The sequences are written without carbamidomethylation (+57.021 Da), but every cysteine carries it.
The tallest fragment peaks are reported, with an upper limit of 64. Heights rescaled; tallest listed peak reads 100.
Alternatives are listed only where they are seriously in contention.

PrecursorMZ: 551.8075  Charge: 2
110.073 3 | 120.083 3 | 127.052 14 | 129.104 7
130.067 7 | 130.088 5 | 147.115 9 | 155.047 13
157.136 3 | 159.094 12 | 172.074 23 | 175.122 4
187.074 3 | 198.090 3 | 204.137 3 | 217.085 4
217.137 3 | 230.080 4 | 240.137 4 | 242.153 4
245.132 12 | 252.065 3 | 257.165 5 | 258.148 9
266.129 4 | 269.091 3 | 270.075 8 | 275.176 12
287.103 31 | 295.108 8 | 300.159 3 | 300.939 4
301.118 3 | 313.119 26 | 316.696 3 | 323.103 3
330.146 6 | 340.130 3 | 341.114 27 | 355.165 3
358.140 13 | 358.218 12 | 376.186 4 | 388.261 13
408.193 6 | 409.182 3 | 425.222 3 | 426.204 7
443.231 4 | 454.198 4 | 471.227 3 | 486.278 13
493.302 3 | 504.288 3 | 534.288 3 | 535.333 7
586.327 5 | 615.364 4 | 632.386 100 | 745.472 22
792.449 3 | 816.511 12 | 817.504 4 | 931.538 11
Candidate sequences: {"GNDALPFLQK": 0.99}
PTMs: none
Molecular formula: C50H79N13O15
Theoretical neutral mass: 1101.5819 Da
Share of listed intensity explained: 74%
Backbone bonds with an ion: 8 of 9
Protein: Aminomethyltransferase (gcvT, A0A2X0S375)
Residues: 61-70
Species: Brochothrix thermosphacta
Order not fixed by the main ion series: G1-N2
Matched peaks: y5 = 632.386 | b3 = 287.103 | b4-NH3 = 341.114 | b2 = 172.074 | y6 = 745.472 | internal-PFLQ = 486.278 | b4 = 358.140 | y3 = 388.261 | b2-NH3 = 155.047 | internal-LPF = 358.218 | internal-PF = 245.132 | y2 = 275.176 | y7 = 816.511 | y8 = 931.538 | y1 = 147.115 | y2-NH3 = 258.148 | b3-NH3 = 270.075 | y1-H2O = 129.104 | y4 = 535.333 | a4 = 330.146 | y2-H2O = 257.165 | y1-NH3 = 130.088 | a5 = 443.231 | y5-NH3 = 615.364 | b5-NH3 = 454.198 | internal-LQ = 242.153 | internal-ND = 230.080 | b4-H2O = 340.130 | b3-H2O = 269.091 | internal-PF-CO = 217.137 | b5 = 471.227 | internal-NDA = 301.118 | internal-DAL = 300.159 | immonium F = 120.083 | y5 2+ = 316.696 | internal-DA = 187.074

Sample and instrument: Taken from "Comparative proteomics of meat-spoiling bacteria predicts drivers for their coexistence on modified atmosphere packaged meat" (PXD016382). Experimental condition: material: bacterial cells; medium: meat simulation medium; time: exponential growth phase. Proteolytic enzyme: trypsin. The fragmentation method was HCD, and the measurements were made on Q Exactive HF-X.